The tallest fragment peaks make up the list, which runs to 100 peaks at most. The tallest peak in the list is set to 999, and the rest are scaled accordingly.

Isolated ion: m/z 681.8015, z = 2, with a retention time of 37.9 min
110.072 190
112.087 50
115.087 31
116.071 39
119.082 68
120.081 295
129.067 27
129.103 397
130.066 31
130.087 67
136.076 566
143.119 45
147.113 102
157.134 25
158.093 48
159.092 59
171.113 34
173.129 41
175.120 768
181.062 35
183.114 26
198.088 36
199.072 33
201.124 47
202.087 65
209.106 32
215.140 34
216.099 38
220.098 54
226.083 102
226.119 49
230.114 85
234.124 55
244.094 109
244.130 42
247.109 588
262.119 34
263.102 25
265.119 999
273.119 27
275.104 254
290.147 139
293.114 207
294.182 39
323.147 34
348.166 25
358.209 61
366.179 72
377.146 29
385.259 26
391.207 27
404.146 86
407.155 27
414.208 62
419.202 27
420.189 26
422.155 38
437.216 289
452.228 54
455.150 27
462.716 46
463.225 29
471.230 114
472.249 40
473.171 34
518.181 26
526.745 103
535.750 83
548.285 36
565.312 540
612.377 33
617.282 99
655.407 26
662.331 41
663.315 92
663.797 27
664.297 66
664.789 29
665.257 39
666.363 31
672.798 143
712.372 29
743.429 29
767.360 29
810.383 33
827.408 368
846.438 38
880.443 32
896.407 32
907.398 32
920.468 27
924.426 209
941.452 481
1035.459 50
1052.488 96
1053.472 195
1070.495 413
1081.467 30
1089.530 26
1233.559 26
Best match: EYENFDKFDR (confidence 0.99)
Elemental formula: C61H83N15O21; Monoisotopic mass: 1361.5888 Da; Intensity explained: 69%; Bonds covered: 8 of 9; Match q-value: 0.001; Specificity: one end was not made by the enzyme; Residues the ladder does not order: F5-D6
Fragment assignments: a2 at 265.12, y1 at 175.12, immonium Y at 136.08, y4 at 565.31, y7 at 941.45, y8 at 1070.50, y6 at 827.41, immonium F at 120.08, y3 at 437.22, b2-H2O at 275.10, y7-NH3 at 924.43, b2 at 293.11, y8-NH3 at 1053.47, precursor-H2O++ at 672.80, y2 at 290.15, y7++ at 471.23, internal-EN at 244.09, y8-H2O++ at 526.75, internal-EN-H2O at 226.08, y9++ at 617.28, y8-H2O at 1052.49, y5-NH3 at 663.32, b3-H2O at 404.15, y8++ at 535.75, y6++ at 414.21, internal-NF-CO at 234.12, immonium R-NH3 at 112.09, y1-NH3 at 158.09, y7-NH3++ at 462.72, internal-DK at 244.13, y5-H2O at 662.33, b5-H2O at 665.26, b3 at 422.16, internal-EN-CO at 216.10, y4-NH3 at 548.29, internal-NF at 262.12, y6-NH3 at 810.38, internal-NFD at 377.15, y2-NH3 at 273.12, y3-H2O at 419.20, internal-YEN at 407.16, y9 at 1233.56, y3-NH3 at 420.19, internal-FD at 263.10

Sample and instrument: The digestion used trypsin. Spectra were acquired by HCD fragmentation.